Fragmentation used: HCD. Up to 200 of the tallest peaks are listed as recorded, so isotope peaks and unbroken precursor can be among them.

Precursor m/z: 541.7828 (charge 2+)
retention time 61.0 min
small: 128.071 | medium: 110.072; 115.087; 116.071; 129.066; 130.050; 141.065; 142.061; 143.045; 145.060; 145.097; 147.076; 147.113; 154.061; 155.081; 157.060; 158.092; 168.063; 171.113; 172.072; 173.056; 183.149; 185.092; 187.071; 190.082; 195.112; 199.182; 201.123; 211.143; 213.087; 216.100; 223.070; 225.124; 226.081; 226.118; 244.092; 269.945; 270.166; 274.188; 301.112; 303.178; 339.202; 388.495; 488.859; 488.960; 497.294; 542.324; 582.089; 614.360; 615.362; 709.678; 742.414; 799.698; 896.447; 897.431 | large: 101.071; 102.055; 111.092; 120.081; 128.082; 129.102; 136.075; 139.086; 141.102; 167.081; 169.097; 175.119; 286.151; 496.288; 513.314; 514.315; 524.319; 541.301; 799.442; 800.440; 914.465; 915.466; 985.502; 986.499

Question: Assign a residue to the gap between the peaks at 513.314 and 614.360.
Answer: For a gap of 101.046, the match is threonine (T), with residue mass 101.048.

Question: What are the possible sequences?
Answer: PAN[+0.9840]GQTPIQR
Est. probability: 0.99

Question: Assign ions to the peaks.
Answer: y1 (175.12); y2 (303.18); y4 (513.31); y5 (614.36); y6 (742.41); y7 (799.44); y8 (914.47); y9 (985.50); b2 (169.10); y1-NH3 (158.09); y2-NH3 (286.15); y4-NH3 (496.29); y8-H2O (896.45); y8-NH3 (897.43); a2 (141.10); internal-N[+0.9840]G-CO (145.06); internal-N[+0.9840]G (173.06); internal-PI-CO (183.15); internal-AN[+0.9840] (187.07); internal-PI (211.14); internal-AN[+0.9840]G (244.09); internal-N[+0.9840]GQ (301.11); internal-PIQ (339.20); immonium Q (101.07); y4-NH3 M+1 (497.29); y4 M+1 (514.32); y5 M+1 (615.36); y7 M+1 (800.44); y8 M+1 (915.47); y9 M+1 (986.50)

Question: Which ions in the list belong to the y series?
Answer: y1, y2, y4, y5, y6, y7, y8 and y9.

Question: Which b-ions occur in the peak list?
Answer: b2.

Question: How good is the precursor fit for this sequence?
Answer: The error is -0.5 ppm relative to the theoretical m/z of 541.7831.